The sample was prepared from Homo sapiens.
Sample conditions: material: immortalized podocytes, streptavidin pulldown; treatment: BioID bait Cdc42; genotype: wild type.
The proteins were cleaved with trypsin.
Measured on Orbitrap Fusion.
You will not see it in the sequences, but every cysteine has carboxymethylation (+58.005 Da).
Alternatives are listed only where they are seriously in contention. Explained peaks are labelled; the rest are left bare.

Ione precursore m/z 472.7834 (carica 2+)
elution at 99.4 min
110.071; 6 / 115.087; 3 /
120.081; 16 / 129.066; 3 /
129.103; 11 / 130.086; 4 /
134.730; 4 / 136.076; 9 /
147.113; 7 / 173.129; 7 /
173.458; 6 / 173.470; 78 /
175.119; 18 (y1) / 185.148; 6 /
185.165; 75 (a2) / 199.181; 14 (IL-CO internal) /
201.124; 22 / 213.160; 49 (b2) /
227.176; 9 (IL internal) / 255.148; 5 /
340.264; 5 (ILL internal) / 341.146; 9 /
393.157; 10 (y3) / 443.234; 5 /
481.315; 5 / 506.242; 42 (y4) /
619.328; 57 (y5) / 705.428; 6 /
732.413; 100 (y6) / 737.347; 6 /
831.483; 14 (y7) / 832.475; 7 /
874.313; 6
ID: IVILLCGR
Confidence in the match: 99%
Explained intensity: 63%
Bond coverage: 6 of 7
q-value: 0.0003
Source protein: Serine/threonine-protein kinase MRCK beta (CDC42BPB, Q9Y5S2)
Position in protein: 1292-1299
Protein's organism: Homo sapiens
Measured neutral mass: 943.552 Da
Order not fixed by the main ion series: C6-G7